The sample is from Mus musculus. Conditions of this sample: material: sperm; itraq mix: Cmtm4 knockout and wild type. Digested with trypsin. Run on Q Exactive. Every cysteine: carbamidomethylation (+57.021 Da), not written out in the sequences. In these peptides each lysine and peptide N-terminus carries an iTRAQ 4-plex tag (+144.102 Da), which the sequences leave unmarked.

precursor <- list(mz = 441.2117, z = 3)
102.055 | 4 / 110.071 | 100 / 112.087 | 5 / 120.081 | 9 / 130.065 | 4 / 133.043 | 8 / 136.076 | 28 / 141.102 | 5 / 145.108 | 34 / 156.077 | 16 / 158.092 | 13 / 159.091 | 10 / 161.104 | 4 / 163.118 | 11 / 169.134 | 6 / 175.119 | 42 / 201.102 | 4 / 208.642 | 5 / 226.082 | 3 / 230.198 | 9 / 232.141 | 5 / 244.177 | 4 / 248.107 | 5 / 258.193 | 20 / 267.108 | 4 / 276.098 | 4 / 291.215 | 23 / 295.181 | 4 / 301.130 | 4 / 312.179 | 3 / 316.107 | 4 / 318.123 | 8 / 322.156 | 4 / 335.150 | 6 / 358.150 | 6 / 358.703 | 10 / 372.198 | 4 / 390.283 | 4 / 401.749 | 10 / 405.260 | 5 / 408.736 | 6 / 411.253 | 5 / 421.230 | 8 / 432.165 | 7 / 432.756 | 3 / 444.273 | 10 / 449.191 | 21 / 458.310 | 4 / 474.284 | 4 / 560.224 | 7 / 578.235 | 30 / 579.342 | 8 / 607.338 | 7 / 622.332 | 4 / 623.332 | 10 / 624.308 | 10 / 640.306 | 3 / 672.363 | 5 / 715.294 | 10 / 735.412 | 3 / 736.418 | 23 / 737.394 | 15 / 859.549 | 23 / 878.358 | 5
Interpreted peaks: 110.07 Imm-H, 175.12 y1, 145.11 cleaved tag, 578.24 y4, 136.08 Imm-Y, 449.19 y3, 258.19 b1, 158.09 y1-NH3, 159.09 Imm-W, 444.27 b2, 715.29 y5, 230.20 a1, 133.04 Imm-C(cam), 579.34 a3, 318.12 y2-NH3, 607.34 b3, 560.22 y4-H2O, 432.17 y3-NH3, 358.15 y5++, 335.15 y2, 878.36 y6, 112.09 Imm-R-NH3, 267.11 internal-HE, 301.13 internal-YH, 102.06 Imm-E
Call: LWYHENCR
Probability correct: 99%
Not ruled out: n/a
Modifications: only the fixed ones
Molecular formula: C56[13C]3H84N17[15N]O15S
Calculated mass: 1320.6155 Da
Mass error: -1.7 ppm
Backbone bonds with an ion: 7 of 7
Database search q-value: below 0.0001
Protein match: Dynein axonemal heavy chain 1 (Dnah1, E9Q8T7)